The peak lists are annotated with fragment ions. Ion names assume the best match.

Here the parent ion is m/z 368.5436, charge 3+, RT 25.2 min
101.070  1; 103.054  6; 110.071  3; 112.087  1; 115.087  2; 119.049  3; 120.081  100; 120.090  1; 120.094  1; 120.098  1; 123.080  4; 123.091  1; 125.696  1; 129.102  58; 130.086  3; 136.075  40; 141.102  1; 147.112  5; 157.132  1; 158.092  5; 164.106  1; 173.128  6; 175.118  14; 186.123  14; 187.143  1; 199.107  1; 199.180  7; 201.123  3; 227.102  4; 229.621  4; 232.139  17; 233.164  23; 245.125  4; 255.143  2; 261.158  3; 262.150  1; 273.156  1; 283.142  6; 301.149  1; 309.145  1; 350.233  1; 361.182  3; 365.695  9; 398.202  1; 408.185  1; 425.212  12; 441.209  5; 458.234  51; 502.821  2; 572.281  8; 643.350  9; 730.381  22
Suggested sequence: no reliable match
Observed mass: 1102.609 Da

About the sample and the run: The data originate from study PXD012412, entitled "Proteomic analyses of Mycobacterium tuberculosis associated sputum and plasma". Species listed for the study: Mycobacterium tuberculosis and Homo sapiens. Sample details: extract: FASP tryptic digest. Protein digestion was performed with trypsin. Instrument: Q Exactive (fragmentation by HCD).